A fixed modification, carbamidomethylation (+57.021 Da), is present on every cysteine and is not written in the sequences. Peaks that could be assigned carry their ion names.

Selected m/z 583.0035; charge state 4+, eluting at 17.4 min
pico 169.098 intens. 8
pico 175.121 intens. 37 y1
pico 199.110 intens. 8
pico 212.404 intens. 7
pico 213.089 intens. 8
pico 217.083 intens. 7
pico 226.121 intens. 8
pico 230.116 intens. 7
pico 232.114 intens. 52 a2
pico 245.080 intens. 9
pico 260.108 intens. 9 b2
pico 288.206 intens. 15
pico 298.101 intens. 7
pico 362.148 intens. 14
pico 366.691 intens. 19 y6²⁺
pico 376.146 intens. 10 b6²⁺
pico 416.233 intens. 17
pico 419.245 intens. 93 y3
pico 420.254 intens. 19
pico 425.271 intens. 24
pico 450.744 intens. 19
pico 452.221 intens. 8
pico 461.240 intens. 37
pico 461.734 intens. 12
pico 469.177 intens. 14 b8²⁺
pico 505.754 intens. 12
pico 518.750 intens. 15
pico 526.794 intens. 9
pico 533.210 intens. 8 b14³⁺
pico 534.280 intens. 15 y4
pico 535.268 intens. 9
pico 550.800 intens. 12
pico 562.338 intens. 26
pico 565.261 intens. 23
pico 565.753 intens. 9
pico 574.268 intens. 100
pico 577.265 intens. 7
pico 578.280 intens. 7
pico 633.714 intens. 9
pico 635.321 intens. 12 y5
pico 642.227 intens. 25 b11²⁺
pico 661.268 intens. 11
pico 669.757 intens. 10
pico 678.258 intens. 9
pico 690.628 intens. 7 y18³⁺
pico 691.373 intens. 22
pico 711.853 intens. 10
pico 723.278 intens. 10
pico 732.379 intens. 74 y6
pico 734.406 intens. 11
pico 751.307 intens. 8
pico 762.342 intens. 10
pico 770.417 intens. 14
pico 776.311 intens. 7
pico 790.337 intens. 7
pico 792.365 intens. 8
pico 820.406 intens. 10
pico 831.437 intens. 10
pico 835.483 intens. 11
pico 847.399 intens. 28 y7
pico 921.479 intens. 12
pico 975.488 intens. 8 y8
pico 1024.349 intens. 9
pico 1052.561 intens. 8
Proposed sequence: CVCHGHADACDAKDPTDPFR [99%]
Mods: only the fixed ones; Share of listed intensity explained: 38%; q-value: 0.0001; From protein: Laminin subunit alpha-5 (LAMA5, O15230); Protein positions: 300-319; Species: Homo sapiens; Order not shown by the fragments: C1-V2, C3-H6, A7-D8, A9-D11, P18-F19

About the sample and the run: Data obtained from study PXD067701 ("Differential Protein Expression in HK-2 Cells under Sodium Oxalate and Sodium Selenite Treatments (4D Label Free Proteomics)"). Sample: Homo sapiens. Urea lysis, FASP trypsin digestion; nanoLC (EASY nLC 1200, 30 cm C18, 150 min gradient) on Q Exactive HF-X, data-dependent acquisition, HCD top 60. Conditions of this sample: strain: HK-2; material: cells. Proteins were proteolysed with trypsin. The spectra were recorded with HCD fragmentation.